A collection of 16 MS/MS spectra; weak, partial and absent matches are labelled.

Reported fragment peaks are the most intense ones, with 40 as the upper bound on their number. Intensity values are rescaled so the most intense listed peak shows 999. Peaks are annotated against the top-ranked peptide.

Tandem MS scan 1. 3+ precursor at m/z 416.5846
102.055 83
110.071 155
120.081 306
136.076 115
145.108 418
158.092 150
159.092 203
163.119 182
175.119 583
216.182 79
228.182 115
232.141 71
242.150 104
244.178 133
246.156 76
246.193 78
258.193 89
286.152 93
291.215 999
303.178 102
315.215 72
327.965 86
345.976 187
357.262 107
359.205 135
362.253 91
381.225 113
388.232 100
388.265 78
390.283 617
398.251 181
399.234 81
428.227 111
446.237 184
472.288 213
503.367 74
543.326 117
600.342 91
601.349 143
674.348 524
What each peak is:
mz,ion
145.108,whole tag
216.182,a1
244.178,b1
291.215,y1
359.205,b2
390.283,y2
428.227,b3-H2O
446.237,b3
503.367,y3
674.348,b5
Suggested sequence: (+144.10)-VDSLDALVK(+144.10) 99%
Bonds covered: 7 of 8; Protein match: Dynein regulatory complex subunit 3 (Drc3, Q9D5E4); Residues the ladder does not order: L4-D5

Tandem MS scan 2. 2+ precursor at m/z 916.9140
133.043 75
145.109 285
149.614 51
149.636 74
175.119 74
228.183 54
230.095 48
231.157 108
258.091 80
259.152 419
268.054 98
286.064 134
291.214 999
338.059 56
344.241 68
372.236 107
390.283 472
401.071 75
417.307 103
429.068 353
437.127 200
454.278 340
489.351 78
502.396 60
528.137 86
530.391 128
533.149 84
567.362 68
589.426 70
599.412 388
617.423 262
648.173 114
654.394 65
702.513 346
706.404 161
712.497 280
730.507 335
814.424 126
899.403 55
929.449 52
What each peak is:
mz,ion
133.043,imm. C(cam)
145.109,whole tag
231.157,a1
259.152,b1
291.214,y1
344.241,a2
372.236,b2
454.278,y2
533.149,int(PC(+57.02)C(+57.02)D)
567.362,y3
648.173,int(PC(+57.02)C(+57.02)DD)
654.394,y4
814.424,y5
929.449,y6
Suggested sequence: (+144.10)-NLPC(+57.02)C(+57.02)DDC(+57.02)SIYK(+144.10) 99%
Bonds covered: 8 of 11; Protein match: Protein FAM24A (Fam24a, Q8CF27); Residues the ladder does not order: P3-D6

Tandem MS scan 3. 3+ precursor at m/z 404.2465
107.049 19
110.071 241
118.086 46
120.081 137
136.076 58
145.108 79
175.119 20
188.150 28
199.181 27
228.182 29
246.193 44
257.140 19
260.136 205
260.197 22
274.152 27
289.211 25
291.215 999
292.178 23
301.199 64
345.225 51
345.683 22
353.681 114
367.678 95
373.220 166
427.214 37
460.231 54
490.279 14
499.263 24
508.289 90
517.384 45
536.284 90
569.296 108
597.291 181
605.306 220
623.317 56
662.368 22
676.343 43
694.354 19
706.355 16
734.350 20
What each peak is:
mz,ion
136.076,imm. Y
145.108,whole tag
260.136,b1
291.215,y1
345.225,a2
373.220,b2
508.289,a3
517.384,y3
536.284,b3
605.306,b4-H2O
623.317,b4
676.343,b5-H2O
694.354,b5
Suggested sequence: (+144.10)-DLYSALIK(+144.10) 98%
Bonds covered: 6 of 7; Protein match: CAAX prenyl protease 1 homolog (Zmpste24, Q80W54); Residues the ladder does not order: none

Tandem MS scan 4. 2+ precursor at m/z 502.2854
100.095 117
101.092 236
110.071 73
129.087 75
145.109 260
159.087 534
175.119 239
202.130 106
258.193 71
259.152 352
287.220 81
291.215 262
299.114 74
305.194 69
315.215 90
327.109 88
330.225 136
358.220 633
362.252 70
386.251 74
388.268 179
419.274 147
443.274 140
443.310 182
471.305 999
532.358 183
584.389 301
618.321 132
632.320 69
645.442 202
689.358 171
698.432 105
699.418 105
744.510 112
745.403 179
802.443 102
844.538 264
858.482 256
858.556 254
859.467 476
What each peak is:
mz,ion
145.109,whole tag
175.119,y1
202.130,b1
287.220,a2
315.215,b2
386.251,b3
443.274,b4
618.321,y6
689.358,y7
802.443,y8
Suggested sequence: (+144.10)-GLAGISGER 90%
Bonds covered: 5 of 8; Protein match: CCA tRNA nucleotidyltransferase 1, mitochondrial (Trnt1, Q8K1J6); Residues the ladder does not order: I5-E8

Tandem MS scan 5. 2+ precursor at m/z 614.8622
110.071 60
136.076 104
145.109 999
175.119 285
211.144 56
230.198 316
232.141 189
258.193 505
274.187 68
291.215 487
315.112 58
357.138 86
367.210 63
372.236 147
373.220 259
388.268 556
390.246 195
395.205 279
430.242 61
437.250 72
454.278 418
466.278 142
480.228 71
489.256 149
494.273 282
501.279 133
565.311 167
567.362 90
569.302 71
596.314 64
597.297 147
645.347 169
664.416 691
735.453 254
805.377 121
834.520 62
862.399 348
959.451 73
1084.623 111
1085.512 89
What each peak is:
mz,ion
136.076,imm. Y
145.109,whole tag
232.141,b1
274.187,y1-NH3
291.215,y1
367.210,a2
395.205,b2
565.311,b4
567.362,y3
664.416,y4
834.520,y6
Suggested sequence: (+144.10)-SYGIPYIK(+144.10) 95%
Bonds covered: 5 of 7; Protein match: H-ras (Q9R0B8); Residues the ladder does not order: G3-I4, Y6-I7

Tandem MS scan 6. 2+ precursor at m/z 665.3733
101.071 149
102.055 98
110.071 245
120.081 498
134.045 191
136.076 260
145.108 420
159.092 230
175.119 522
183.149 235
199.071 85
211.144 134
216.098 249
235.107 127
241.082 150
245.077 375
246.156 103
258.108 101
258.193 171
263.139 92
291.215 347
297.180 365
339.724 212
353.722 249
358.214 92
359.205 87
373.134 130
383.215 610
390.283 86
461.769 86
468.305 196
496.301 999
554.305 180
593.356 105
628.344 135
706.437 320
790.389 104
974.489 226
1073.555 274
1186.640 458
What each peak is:
mz,ion
101.071,imm. Q
102.055,imm. E
145.108,whole tag
159.092,imm. W
175.119,y1
258.193,b1
Suggested sequence: (+144.10)-LVQENQWLR 60%

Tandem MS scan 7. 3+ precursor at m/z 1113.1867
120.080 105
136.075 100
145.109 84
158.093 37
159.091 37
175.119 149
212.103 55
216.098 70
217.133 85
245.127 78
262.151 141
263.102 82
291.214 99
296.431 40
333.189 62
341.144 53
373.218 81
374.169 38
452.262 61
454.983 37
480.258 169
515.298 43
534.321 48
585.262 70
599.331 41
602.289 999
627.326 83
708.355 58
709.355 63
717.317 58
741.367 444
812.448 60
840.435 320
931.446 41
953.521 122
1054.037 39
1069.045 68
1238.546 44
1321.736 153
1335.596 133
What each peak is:
mz,ion
120.080,imm. F
145.109,whole tag
158.093,y1-NH3
175.119,y1
212.103,int(PN)
216.098,int(TN)
245.127,y2-NH3
262.151,y2
333.189,b2
341.144,int(PNE)
374.169,y3-NH3
452.262,a3
480.258,b3
585.262,y5-NH3
599.331,a4
602.289,y5
627.326,b4
717.317,y6
741.367,b5
840.435,b6
931.446,y8
953.521,b7
1238.546,y10
1335.596,y11
Suggested sequence: (+144.10)-STFFNVLTNSQASAENFPFC(+57.02)TIDPNESR 90%
Bonds covered: 13 of 27; Protein match: Obg-like ATPase 1 (Ola1, Q9CZ30); Residues the ladder does not order: S1-T2, T8-F17, F19-C20, T21-I22, P24-E26

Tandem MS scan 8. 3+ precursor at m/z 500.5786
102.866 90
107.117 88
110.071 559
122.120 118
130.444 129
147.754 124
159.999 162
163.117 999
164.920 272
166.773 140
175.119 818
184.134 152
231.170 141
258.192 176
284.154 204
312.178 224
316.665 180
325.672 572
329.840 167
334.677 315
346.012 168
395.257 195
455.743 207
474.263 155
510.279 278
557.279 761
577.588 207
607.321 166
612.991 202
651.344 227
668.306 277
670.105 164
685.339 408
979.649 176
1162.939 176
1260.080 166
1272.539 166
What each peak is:
mz,ion
110.071,imm. H
175.119,y1
258.192,b1
284.154,b4^2
312.178,y2
325.672,b5-H2O^2
334.677,b5^2
510.279,b3
557.279,y5
668.306,y6-NH3
685.339,y6
Suggested sequence: (+144.10)-LHDGTM(+15.99)QGTSHR 90%
Bonds covered: 8 of 11; Protein match: Stabilizer of axonemal microtubules 5 (Saxo5, G3XA23); Residues the ladder does not order: H2-D3, G8-S10

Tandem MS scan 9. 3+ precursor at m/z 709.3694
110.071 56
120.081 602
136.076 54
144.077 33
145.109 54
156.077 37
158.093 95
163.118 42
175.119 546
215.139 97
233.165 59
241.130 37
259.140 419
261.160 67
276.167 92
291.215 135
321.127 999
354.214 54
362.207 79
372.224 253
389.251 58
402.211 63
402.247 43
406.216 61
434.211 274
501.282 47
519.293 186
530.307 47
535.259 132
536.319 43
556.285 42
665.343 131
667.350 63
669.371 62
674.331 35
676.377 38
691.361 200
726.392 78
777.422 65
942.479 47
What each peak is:
mz,ion
120.081,imm. F
145.109,whole tag
291.215,y1
402.211,b2
402.247,y2-NH3
530.307,y3-NH3
556.285,b4
669.371,b5
676.377,y4
726.392,b6
777.422,y5
942.479,b8-H2O
Suggested sequence: (+144.10)-QEPGLGFSFELTEQQK(+144.10) 90%
Bonds covered: 7 of 15; Protein match: Medium-chain specific acyl-CoA dehydrogenase, mitochondrial (Acadm, P45952); Residues the ladder does not order: Q1-E2, P3-G4, F7-L11, E13-Q15

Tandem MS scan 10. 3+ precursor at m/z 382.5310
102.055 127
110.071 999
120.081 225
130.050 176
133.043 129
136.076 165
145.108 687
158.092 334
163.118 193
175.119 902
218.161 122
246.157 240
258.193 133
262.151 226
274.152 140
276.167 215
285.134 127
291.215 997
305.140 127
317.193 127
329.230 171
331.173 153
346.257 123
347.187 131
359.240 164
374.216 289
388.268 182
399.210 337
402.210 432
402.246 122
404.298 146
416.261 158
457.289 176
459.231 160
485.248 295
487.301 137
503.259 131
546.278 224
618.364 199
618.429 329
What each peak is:
mz,ion
102.055,imm. E
110.071,imm. H
120.081,imm. F
145.108,whole tag
158.092,y1-NH3
175.119,y1
246.157,a1
262.151,y2
274.152,b1
285.134,int(FH)
331.173,b2
374.216,a3
399.210,y3
402.210,b3
485.248,b4-H2O
503.259,b4
546.278,y4
Suggested sequence: (+144.10)-EGATPFHSR 99%
Bonds covered: 8 of 8; Protein match: Sodium- and chloride-dependent taurine transporter (Slc6a6, O35316); Residues the ladder does not order: none

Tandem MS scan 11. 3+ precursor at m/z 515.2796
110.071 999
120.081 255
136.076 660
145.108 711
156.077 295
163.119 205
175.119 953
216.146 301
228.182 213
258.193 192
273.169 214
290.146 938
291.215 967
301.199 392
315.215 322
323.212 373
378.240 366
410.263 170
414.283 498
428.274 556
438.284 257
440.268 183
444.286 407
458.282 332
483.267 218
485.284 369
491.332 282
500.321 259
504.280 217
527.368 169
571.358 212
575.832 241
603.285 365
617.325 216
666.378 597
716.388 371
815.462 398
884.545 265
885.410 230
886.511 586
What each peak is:
mz,ion
110.071,imm. H
120.081,imm. F
145.108,whole tag
156.077,y1
258.193,b1
410.263,y2-H2O
428.274,y2
500.321,b3
571.358,b4
Suggested sequence: (+144.10)-LLEAC(+57.02)TFHK(+144.10)H 99%
Bonds covered: 5 of 9; Protein match: Serotransferrin (Tf, Q921I1); Residues the ladder does not order: L2-E3, C5-H8

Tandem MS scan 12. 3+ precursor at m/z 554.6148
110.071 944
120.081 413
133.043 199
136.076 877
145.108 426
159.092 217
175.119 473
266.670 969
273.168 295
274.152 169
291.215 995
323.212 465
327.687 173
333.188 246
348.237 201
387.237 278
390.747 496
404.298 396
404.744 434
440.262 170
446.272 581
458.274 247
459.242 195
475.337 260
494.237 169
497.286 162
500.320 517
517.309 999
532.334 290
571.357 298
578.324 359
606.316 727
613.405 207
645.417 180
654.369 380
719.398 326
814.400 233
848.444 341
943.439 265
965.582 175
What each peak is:
mz,ion
110.071,imm. H
120.081,imm. F
133.043,imm. C(cam)
145.108,whole tag
159.092,imm. W
175.119,y1
273.168,b1
327.687,y6^2
333.188,y3
446.272,y4
459.242,b2
517.309,y5
578.324,a3
606.316,b3
654.369,y6
719.398,b4
814.400,y7
848.444,b5
943.439,y8
Suggested sequence: (+144.10)-QWFIEC(+57.02)HALTGR 99%
Bonds covered: 10 of 11; Protein match: IQ and AAA domain-containing protein 1-like (Iqca1l, A6H690); Residues the ladder does not order: T10-G11

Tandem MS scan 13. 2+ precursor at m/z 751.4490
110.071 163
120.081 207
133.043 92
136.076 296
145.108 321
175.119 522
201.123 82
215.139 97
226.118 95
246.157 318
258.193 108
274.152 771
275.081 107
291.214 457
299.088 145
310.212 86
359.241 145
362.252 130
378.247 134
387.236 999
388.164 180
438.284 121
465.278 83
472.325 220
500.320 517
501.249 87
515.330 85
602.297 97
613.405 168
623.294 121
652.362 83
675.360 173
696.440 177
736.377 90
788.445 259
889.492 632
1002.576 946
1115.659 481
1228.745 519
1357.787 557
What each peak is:
mz,ion
133.043,imm. C(cam)
145.108,whole tag
175.119,y1
215.139,int(LT)
246.157,a1
274.152,b1
275.081,int(C(+57.02)N)
359.241,a2
387.236,b2
388.164,int(LC(+57.02)N)
472.325,a3
500.320,b3
501.249,int(LC(+57.02)NL)
515.330,y4
613.405,b4
675.360,y5
696.440,b5-H2O
788.445,y6
889.492,y7
1002.576,y8
1115.659,y9
1228.745,y10
Suggested sequence: (+144.10)-ELILTLC(+57.02)NLIR 99%
Bonds covered: 8 of 10; Protein match: Enoyl-[acyl-carrier-protein] reductase, mitochondrial (Mecr, Q9DCS3); Residues the ladder does not order: N8-I10

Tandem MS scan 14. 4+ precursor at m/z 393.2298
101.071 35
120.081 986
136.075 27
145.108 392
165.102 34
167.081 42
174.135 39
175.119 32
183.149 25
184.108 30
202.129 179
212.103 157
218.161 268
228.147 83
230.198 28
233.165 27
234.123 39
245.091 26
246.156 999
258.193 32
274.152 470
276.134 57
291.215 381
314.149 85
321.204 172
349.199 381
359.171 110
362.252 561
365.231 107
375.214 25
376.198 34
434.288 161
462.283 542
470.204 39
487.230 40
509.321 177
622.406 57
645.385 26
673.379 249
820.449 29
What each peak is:
mz,ion
101.071,imm. Q
120.081,imm. F
145.108,whole tag
174.135,a1
184.108,int(PN-CO)
202.129,b1
212.103,int(PN)
276.134,int(FQ)
291.215,y1
321.204,a2
349.199,b2
359.171,int(PNF)
362.252,y2
434.288,a3
462.283,b3
487.230,int(PNFQ)
509.321,y3
622.406,y4
645.385,a5
673.379,b5
820.449,b6
Suggested sequence: (+144.10)-GFLPNFQLFAK(+144.10) 99%
Bonds covered: 9 of 10; Protein match: Epididymal secretory glutathione peroxidase (Gpx5, P21765); Residues the ladder does not order: P4-N5

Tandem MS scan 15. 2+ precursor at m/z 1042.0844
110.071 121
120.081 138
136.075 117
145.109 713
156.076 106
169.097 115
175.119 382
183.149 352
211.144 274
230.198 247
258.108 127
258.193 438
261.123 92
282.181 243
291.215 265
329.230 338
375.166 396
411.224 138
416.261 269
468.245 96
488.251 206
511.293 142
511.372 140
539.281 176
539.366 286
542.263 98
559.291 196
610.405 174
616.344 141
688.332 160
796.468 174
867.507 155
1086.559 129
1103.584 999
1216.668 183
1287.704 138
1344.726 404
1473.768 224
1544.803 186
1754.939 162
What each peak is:
mz,ion
136.075,imm. Y
145.109,whole tag
169.097,int(AP)
175.119,y1
183.149,int(PL-CO)
211.144,int(PL)
230.198,a1
258.108,int(AEG)
258.193,b1
261.123,int(PY)
282.181,int(APL)
329.230,b2
375.166,int(PYN)
411.224,int(PLAE)
416.261,y3
468.245,int(PLAEG)
488.251,int(LPYN)
511.372,a4
539.281,int(PLAEGA)
539.366,b4
559.291,int(PYNLA)
610.405,b5
616.344,y5
688.332,int(PYNLAE)
796.468,b7
867.507,b8
1086.559,y9-NH3
1103.584,y9
1216.668,y10
1287.704,y11
1344.726,y12
1473.768,y13
1544.803,y14
1754.939,y16
Suggested sequence: (+144.10)-IAPLAEGALPYNLAELQR 99%
Bonds covered: 11 of 17; Protein match: Electrogenic aspartate/glutamate antiporter SLC25A12, mitochondrial (Slc25a12, Q8BH59); Residues the ladder does not order: P3-L4, P10-L13, A14-E15, L16-Q17

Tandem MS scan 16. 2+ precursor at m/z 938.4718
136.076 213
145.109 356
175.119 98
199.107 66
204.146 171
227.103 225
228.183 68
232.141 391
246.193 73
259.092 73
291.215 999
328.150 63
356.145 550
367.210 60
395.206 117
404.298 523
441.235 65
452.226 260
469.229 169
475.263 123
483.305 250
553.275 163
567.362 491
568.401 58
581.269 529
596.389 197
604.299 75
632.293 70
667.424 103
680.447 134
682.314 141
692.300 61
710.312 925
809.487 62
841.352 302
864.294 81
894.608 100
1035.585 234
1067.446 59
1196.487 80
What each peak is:
mz,ion
136.076,imm. Y
145.109,whole tag
199.107,int(PE-CO)
204.146,a1
227.103,int(PE)
232.141,b1
259.092,int(EE)
291.215,y1
356.145,int(PEE)
367.210,a2
395.206,b2
404.298,y2
452.226,b3
469.229,int(PEEI)
553.275,a4
567.362,y3
581.269,b4
632.293,int(PEEIY)
680.447,y4
682.314,a5
692.300,b5-H2O
710.312,b5
809.487,y5
841.352,b6
1035.585,y7
1067.446,b8
1196.487,b9
Suggested sequence: (+144.10)-SYGEEMPEEIYLK(+144.10) 99%
Bonds covered: 11 of 12; Protein match: Dynein axonemal heavy chain 17 (Dnah17, Q69Z23); Residues the ladder does not order: P7-E8

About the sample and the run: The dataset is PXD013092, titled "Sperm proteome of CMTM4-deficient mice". Organism: Mus musculus. Conditions of this sample: material: sperm; itraq mix: Cmtm4 knockout and wild type. The digestion used trypsin. The instrument in this experiment was Q Exactive.